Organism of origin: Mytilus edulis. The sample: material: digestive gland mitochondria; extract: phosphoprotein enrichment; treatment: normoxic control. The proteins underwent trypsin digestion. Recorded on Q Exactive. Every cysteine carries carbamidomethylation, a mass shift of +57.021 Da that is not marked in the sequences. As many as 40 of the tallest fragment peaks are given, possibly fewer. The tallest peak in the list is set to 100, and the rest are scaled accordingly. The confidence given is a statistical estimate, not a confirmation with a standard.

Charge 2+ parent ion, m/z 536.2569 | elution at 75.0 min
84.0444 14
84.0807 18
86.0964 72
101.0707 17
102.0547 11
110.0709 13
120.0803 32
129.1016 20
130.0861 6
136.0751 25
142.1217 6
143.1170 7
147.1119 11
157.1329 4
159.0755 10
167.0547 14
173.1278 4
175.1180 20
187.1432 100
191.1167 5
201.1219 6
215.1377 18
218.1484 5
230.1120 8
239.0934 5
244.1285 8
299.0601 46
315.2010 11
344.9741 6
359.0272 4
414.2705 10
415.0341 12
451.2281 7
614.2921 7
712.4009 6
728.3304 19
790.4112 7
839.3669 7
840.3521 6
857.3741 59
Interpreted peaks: 175.1180 is y1; 451.2281 is y3; 614.2921 is y4; 728.3304 is y5; 857.3741 is y6; 215.1377 is b2; 839.3669 is y6-H2O; 840.3521 is y6-NH3; 187.1432 is a2; 84.0444 is immonium E-H2O; 86.0964 is immonium L/I; 102.0547 is immonium E; 120.0803 is immonium F; 136.0751 is immonium Y
Hits:
1. TIENYFER - 99%
PTMs: none | Intensity explained: 60% | Cleavages seen: 5 of 7 | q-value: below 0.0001 | Observed mass: 1070.499 Da | Stretches of unproven order: T1-I2, F6-E7